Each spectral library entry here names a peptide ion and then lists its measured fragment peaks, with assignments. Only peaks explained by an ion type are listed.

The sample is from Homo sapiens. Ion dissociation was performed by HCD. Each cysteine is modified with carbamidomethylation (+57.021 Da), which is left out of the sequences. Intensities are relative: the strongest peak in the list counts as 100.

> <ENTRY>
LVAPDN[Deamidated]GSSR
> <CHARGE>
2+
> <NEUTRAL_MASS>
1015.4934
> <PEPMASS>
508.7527
m/e | norm. int. | ion
---: | ---: | ---:
141.102 | 5 | int. AP-CO
169.096 | 3 | int. AP
175.118 | 3 | y1
185.091 | 2 | int. PD-CO
185.164 | 72 | a2
213.087 | 6 | int. PD
213.159 | 82 | b2
284.123 | 2 | int. APD
284.196 | 15 | b3
328.113 | 3 | int. PDN[Deamidated]
349.183 | 1 | y3
358.153 | 6 | y7-H2O++
367.158 | 100 | y7++
393.671 | 2 | y8-H2O++
399.150 | 3 | int. APDN[Deamidated]
402.676 | 41 | y8++
406.203 | 39 | y4
503.219 | 4 | y5-H2O
504.206 | 2 | y5-NH3
521.230 | 51 | y5
619.232 | 2 | y6-NH3
636.256 | 34 | y6
715.300 | 3 | y7-H2O
733.308 | 89 | y7
786.334 | 3 | y8-H2O
804.344 | 69 | y8
903.417 | 5 | y9
$$$$
Certainty: 99%

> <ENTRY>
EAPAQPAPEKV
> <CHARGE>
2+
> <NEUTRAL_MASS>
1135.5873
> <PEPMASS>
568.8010
m/e | norm. int. | ion
---: | ---: | ---:
101.071 | 24 | immonium Q
101.108 | 2 | immonium K
102.055 | 7 | a1
118.086 | 3 | y1
173.092 | 30 | a2
183.076 | 15 | b2-H2O
201.086 | 14 | b2
240.134 | 7 | int. APA
246.181 | 25 | y2
280.128 | 19 | b3-H2O
297.155 | 100 | int. PAQ
337.187 | 4 | int. PEK-H2O
351.166 | 9 | b4-H2O
355.197 | 30 | int. PEK
368.192 | 11 | int. APAQ
375.710 | 11 | y7-H2O++
394.209 | 2 | int. PAQP
395.192 | 10 | int. PAPE
426.237 | 2 | int. APEK
454.265 | 3 | y4-H2O
460.247 | 9 | y9-NH3++
465.245 | 12 | int. PAQPA
468.760 | 43 | y9++
472.276 | 59 | y4
479.225 | 4 | b5-H2O
497.233 | 3 | b5
523.290 | 9 | int. PAPEK
543.312 | 8 | y5
640.366 | 86 | y6
750.406 | 5 | y7-H2O
751.402 | 14 | y7-NH3
768.423 | 3 | y7
839.464 | 11 | y8
936.513 | 20 | y9
$$$$
Certainty: 99%

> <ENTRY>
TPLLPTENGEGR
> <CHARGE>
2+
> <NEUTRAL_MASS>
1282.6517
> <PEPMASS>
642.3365
m/e | norm. int. | ion
---: | ---: | ---:
171.113 | 9 | a2
175.120 | 6 | y1
181.097 | 1 | b2-H2O
183.150 | 11 | int. PL-CO
199.108 | 11 | b2
211.145 | 16 | int. PL
232.141 | 9 | y2
294.182 | 13 | b3-H2O
312.192 | 53 | b3
324.229 | 7 | int. PLL
397.281 | 7 | a4
407.267 | 4 | b4-H2O
418.205 | 1 | y4
425.278 | 11 | b4
430.201 | 1 | y8++
515.220 | 2 | y5-NH3
532.248 | 9 | y5
661.293 | 3 | y6
762.341 | 5 | y7
841.382 | 5 | y8-H2O
859.392 | 100 | y8
972.476 | 12 | y9
1085.562 | 6 | y10
$$$$
Certainty: 99%